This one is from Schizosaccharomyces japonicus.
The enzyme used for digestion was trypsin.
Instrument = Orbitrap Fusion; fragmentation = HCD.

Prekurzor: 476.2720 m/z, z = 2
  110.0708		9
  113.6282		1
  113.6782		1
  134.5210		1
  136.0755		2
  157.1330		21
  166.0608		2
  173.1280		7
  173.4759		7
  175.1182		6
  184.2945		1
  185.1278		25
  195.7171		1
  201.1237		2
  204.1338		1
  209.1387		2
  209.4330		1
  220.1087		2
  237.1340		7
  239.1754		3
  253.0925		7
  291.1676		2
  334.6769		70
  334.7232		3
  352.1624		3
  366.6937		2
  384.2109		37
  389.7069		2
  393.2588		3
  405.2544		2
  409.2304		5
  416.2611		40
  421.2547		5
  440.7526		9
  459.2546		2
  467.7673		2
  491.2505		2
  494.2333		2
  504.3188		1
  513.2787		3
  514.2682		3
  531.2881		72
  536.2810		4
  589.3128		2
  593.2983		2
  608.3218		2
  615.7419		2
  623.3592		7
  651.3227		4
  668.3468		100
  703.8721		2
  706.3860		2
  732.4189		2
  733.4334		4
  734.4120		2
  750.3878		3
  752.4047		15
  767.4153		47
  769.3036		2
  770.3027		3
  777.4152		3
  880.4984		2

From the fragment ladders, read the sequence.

The precursor has m/z 476.2720 and charge 2+, which gives a neutral mass of 950.529 Da.

y ions: C-terminus first, starting mass water plus a proton (19.018):
y1 175.1182: +156.1004 = R
y? 416.2611: +241.1429 = possibly L/I + Q (order not shown)
y? 531.2881: +115.0270 = D
y? 668.3468: +137.0587 = H
y? 767.4153: +99.0685 = V
y? 880.4984: +113.0831 = L/I
Beyond the last y ion, up to the whole peptide (MH+): 71.04 = A

b ladder from the N-terminus, baseline proton = 1.007:
b2 185.1278: +184.1205 = possibly A + L/I (order not shown)
b4 421.2547: +236.1269 = possibly H + V (order not shown)
b5 536.2810: +115.0263 = D
b6 593.2983: +57.0173 = G
b7 706.3860: +113.0877 = L/I
Whole peptide (MH+, less water) minus the last b ion: 227.14 = possibly A + R, or L/I + N, or Q + V (order not shown)

b 706.3860 plus y 175.1182 differs from the neutral mass plus two protons by 71.04 = A

The match is ALVHDGLAR (calculated mass 950.530 Da). The masses do not tell L from I, so that choice is not read from the ladders.

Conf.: 99%
What each peak is: 668.3468 = y6 | 531.2881 = y5 | 334.6769 = y6^2 | 767.4153 = y7 | 416.2611 = y4 | 384.2109 = y7^2 | 185.1278 = b2 | 157.1330 = a2 | 440.7526 = y8^2 | 110.0708 = H immonium | 253.0925 = int(HD) | 237.1340 = int(VH) | 175.1182 = y1 | 421.2547 = b4 | 651.3227 = y6-17 | 536.2810 = b5 | 352.1624 = int(VHD) | 393.2588 = a4 | 513.2787 = y5-18 | 750.3878 = y7-17 | 593.2983 = b6 | 880.4984 = y8 | 706.3860 = b7 | 209.1387 = int(VH-28)